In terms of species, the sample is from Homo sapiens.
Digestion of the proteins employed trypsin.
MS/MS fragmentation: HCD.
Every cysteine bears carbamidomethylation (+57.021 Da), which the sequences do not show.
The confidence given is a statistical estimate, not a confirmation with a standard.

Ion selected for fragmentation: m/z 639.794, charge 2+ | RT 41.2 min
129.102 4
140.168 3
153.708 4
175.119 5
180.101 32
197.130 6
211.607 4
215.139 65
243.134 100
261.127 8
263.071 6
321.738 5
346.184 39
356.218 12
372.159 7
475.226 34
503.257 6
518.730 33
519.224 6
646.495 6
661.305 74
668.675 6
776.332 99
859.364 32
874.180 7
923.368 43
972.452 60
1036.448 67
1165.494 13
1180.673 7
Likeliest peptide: IELM[+15.9949]DWEGNR
ID confidence: 0.99
Calculated monoisotopic mass: 1277.5710 Da
Bond coverage: 8 of 9
Protein: Angiopoietin-1 (ANGPT1, Q15389)
Location: 375-384
Organism: Homo sapiens
Measured neutral mass: 1277.573 Da
Marked peaks: 175.119 y1 | 215.139 a2 | 243.134 b2 | 261.127 int. LM[+15.9949] | 263.071 int. M[+15.9949]D | 346.184 y3 | 356.218 b3 | 475.226 y4 | 503.257 b4 | 518.730 y8^2+ | 661.305 y5 | 776.332 y6 | 859.364 y7-64 | 923.368 y7 | 972.452 y8-64 | 1036.448 y8 | 1165.494 y9